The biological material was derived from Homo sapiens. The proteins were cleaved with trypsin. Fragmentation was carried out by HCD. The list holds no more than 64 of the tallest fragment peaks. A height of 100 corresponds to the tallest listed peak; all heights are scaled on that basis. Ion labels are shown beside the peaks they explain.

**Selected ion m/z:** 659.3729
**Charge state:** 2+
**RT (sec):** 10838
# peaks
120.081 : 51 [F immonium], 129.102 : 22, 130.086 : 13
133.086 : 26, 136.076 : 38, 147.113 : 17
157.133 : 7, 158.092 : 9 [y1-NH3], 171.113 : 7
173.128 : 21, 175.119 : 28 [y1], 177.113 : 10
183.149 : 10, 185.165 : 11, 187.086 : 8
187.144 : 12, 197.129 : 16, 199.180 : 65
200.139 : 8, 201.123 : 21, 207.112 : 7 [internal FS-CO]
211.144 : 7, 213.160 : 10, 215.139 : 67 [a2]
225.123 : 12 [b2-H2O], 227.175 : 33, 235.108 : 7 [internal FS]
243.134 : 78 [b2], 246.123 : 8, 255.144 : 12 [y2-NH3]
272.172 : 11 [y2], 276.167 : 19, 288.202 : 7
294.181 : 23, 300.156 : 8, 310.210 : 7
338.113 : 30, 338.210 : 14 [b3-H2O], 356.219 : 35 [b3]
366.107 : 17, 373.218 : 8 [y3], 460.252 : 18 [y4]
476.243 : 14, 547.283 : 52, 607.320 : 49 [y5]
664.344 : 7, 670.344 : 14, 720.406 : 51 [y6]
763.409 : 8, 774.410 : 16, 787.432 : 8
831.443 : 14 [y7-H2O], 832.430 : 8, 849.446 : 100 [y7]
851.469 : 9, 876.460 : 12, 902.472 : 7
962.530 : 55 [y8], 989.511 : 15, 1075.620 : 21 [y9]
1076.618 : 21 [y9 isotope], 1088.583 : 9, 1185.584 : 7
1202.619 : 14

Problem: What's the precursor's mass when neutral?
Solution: Using (m/z − 1.00728) × 2, the mass is 1316.731 Da.

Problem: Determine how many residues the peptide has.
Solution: 11 residues long.

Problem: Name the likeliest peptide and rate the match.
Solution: ELLIQ(deam)IFSTPR (confidence 99%)
Apparently also in the isolation window: LLADLLHNVSQNIAAETR, 3+, precursor 660.03. Ions: b2 227.18, y2 276.17, y4 476.24, y5 547.28, y7 774.41, y8 902.47, y11 1202.62